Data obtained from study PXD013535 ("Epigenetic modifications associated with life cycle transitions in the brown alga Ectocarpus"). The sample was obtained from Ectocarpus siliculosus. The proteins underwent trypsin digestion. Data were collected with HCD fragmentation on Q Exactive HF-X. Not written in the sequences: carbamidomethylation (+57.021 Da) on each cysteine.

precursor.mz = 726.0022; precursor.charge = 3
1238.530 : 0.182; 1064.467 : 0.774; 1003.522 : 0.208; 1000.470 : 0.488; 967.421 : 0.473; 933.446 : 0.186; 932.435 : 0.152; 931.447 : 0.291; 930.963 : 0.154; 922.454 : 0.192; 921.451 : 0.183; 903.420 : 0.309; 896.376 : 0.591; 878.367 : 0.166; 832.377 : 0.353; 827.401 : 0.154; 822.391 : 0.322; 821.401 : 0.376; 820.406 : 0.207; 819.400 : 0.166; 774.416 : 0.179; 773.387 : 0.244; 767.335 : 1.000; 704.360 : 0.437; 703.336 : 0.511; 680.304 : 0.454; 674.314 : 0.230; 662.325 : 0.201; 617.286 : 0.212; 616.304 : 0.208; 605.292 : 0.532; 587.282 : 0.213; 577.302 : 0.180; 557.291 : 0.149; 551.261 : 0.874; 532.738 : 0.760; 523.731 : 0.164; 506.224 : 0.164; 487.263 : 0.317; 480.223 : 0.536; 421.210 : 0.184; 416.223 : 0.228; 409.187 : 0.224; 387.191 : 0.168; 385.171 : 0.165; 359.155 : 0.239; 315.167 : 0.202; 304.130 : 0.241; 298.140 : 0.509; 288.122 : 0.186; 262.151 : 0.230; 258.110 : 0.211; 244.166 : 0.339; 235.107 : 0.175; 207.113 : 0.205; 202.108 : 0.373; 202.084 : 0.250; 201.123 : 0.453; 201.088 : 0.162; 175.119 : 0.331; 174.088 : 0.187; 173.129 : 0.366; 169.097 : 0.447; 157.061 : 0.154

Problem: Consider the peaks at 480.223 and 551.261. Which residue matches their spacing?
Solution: Gap of 71.038 observed, consistent with residue mass 71.037 for alanine (A).

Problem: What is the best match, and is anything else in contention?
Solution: VTGEAFVSFSSPAESEAAM(ox)SR, 0.99

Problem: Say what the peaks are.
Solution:
mz,ion
767.34,y7+
551.26,y5+
1064.47,y10+
532.74,y10++
896.38,y8+
480.22,y4+
605.29,b6+
703.34,y7-CH4SO+
298.14,internal-PAE
1000.47,y10-CH4SO+
967.42,y9+
680.30,y6+
201.12,b2+
169.10,internal-PA
704.36,b7+
173.13,a2+
832.38,y8-CH4SO+
175.12,y1+
487.26,y5-CH4SO+
903.42,y9-CH4SO+
773.39,b8-H2O+
359.16,internal-TGEA
262.15,y2+
416.22,y4-CH4SO+
409.19,y3+
587.28,b6-H2O+
258.11,internal-GEA
616.30,y6-CH4SO+
207.11,internal-SF-CO
421.21,internal-VSFS
1238.53,y12+
577.30,a6+
235.11,internal-SF
387.19,b4+
878.37,y8-H2O+
385.17,internal-SPAE
523.73,y10-H2O++
201.09,internal-EA

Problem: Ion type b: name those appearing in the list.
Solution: b2, b4, b6 and b7.

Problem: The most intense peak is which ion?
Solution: At m/z 767.335 the ion is y7+, which denotes the last 7 residues (SEAAMSR), charge 1+.